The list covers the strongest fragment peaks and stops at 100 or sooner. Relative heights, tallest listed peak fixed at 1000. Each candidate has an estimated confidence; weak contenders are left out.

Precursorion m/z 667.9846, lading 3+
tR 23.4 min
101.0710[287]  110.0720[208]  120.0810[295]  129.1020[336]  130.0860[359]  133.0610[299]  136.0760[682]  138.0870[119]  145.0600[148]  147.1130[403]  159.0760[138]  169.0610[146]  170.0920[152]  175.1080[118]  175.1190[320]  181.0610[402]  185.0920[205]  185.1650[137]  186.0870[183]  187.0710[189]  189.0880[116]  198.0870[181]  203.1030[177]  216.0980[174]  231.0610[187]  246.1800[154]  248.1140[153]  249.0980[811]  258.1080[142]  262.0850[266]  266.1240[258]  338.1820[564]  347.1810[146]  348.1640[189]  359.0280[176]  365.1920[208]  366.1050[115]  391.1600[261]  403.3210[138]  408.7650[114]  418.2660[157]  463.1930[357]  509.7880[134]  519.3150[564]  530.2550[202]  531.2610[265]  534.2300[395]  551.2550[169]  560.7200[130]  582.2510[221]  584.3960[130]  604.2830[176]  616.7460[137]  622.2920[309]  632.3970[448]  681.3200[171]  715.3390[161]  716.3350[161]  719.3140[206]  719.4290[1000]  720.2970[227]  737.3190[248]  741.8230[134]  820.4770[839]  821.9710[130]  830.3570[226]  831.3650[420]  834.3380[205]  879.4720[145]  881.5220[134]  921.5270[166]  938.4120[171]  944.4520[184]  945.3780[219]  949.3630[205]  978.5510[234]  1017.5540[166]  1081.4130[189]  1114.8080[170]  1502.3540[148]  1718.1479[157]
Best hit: QHVDAADDDGGTTSITATVK
Match confidence: high
Other candidates: -
Molecular formula: C81H132N24O35
Theoretical neutral mass: 2000.9287 Da
Precursor error: +1.6 ppm
Intensity explained: 57%
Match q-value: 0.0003
Protein: 2-isopropylmalate synthase (leuA, P9WQB3)
Observed mass: 2000.932 Da
Residues whose order the peaks leave open: Q1-H2, D4-A5, D8-G10, A17-T18
Labelled peaks: y7 719.4290, y8 820.4770, b2-NH3 249.0980, y5 519.3150, y6 632.3970, y1 147.1130, b5-NH3 534.2300, y1-NH3 130.0860, b4-NH3 463.1930, y1-H2O 129.1020, b6 622.2920, a1 101.0710, b2 266.1240, b7 737.3190, y10 978.5510, b7-NH3 720.2970, imm. H 110.0720, b3 365.1920, b7-H2O 719.3140, b8-H2O 834.3380, b9-H2O 949.3630, internal TT-H2O 185.0920, b3-NH3 348.1640, b11 1081.4130, internal DA 187.0710, internal DD 231.0610, internal GGT-H2O 198.0870, internal TT 203.1030, b6-H2O 604.2830, internal GGT 216.0980, b5 551.2550, y11-H2O 1017.5540, y9 921.5270, y4 418.2660, y2 246.1800, b2-H2O 248.1140, b3-H2O 347.1810, internal DAA 258.1080, internal GT 159.0760, internal TT-CO 175.1080, internal TS 189.0880

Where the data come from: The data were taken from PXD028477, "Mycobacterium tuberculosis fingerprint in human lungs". Species in the dataset: Homo sapiens and Mycobacterium tuberculosis H37Rv. Experimental condition: material: exhaled breath condensate; extract: total protein, trypsin digest. Digestion protease: trypsin. These spectra were measured on Q Exactive HF-X.